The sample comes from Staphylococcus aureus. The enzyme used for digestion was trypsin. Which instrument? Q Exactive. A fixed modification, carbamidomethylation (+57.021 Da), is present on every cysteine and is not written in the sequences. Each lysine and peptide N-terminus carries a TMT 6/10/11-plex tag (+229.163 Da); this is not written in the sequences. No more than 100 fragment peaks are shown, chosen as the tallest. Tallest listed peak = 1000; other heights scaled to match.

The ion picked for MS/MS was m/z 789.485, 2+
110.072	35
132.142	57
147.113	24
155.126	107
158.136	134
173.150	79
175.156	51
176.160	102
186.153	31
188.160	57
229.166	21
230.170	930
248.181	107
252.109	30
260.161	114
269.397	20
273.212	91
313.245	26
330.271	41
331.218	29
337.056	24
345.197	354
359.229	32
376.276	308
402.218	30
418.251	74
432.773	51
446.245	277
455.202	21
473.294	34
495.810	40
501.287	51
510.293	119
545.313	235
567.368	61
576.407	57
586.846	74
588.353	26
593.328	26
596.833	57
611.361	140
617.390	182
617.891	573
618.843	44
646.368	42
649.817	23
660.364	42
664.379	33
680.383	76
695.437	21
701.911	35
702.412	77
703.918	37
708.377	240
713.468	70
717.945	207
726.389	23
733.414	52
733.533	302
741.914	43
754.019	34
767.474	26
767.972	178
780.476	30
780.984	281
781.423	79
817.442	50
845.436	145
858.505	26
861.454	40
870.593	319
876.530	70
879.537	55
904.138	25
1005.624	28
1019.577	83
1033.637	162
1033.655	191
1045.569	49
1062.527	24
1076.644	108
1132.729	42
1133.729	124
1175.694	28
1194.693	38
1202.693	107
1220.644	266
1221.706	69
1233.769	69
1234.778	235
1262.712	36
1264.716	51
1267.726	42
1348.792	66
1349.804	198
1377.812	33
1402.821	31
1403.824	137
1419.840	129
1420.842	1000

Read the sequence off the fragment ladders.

Neutral mass 1576.955 Da (precursor m/z 789.485, 2+).

y ladder, starting at 19.018 for water plus a proton, read from the C-terminus:
y1 376.276: +357.258 = K(+229.16)
y2 733.533: +357.257 = K(+229.16)
y3 870.593: +137.060 = H
y4 1033.655: +163.062 = Y
y5 1132.729: +99.074 = V
y6 1233.769: +101.040 = T
The last y ion falls 344.19 short of MH+, which corresponds to D with the terminal +229.16

The b-ion series, read from the N-terminus, with a start of 1.007 (one proton):
b1 345.197: +344.190 = D with the terminal +229.16
b2 446.245: +101.048 = T
b3 545.313: +99.068 = V
b4 708.377: +163.064 = Y
b5 845.436: +137.059 = H
b6 1202.693: +357.257 = K(+229.16)
What remains between the final b ion and the whole peptide (MH+, less water)? 357.26 = K(+229.16)

With a calculated mass of 1576.955 Da, DTVYHKK is the matched peptide.

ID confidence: 99%
Assigned peaks:
| m/z | ion |
|---|---|
| 110.072 | immonium H |
| 230.170 | whole tag |
| 345.197 | b1 |
| 376.276 | y1 |
| 418.251 | a2 |
| 446.245 | b2 |
| 545.313 | b3 |
| 617.390 | y6^2 |
| 680.383 | a4 |
| 708.377 | b4 |
| 733.533 | y2 |
| 780.476 | parent-H2O^2 |
| 817.442 | a5 |
| 845.436 | b5 |
| 870.593 | y3 |
| 1033.655 | y4 |
| 1132.729 | y5 |
| 1202.693 | b6 |
| 1233.769 | y6 |